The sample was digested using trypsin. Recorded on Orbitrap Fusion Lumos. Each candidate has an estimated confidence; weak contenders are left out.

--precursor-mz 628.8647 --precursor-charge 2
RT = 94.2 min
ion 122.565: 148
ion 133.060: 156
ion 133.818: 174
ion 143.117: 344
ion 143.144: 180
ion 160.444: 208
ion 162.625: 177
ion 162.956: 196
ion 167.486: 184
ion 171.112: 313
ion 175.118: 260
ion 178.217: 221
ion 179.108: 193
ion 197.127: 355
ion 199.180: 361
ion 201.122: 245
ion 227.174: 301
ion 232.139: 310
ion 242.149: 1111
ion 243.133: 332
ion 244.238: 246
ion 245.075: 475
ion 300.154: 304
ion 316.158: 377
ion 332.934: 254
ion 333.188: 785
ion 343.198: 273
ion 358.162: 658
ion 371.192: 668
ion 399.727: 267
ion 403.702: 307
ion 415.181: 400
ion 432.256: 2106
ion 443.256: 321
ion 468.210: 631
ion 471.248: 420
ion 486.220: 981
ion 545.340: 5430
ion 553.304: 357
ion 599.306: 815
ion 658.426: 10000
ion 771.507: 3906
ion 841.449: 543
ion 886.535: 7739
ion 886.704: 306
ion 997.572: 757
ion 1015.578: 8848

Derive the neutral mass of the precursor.
M = (m/z − 1.00728) × 2 = 1255.715 Da.

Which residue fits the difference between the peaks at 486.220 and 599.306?
The observed gap, 113.086, agrees with the residue mass of leucine or isoleucine (L/I), 113.084.

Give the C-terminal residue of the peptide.
That is arginine (R).

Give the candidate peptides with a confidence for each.
AGIEDIIIVTGR
Estimated confidence: secure, 99%

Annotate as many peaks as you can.
175.118 = y(1); 232.139 = y(2); 333.188 = y(3); 432.256 = y(4); 545.340 = y(5); 658.426 = y(6); 771.507 = y(7); 886.535 = y(8); 1015.578 = y(9); 242.149 = b(3); 371.192 = b(4); 486.220 = b(5); 599.306 = b(6); 316.158 = y(3)-NH3; 997.572 = y(9)-H2O; 468.210 = b(5)-H2O; 343.198 = a(4); 143.117 = int. GI-CO; 171.112 = int. GI; 199.180 = int. II-CO; 201.122 = int. VT; 227.174 = int. II; 243.133 = int. IE; 245.075 = int. ED; 300.154 = int. GIE; 358.162 = int. IED; 415.181 = int. GIED; 471.248 = int. IEDI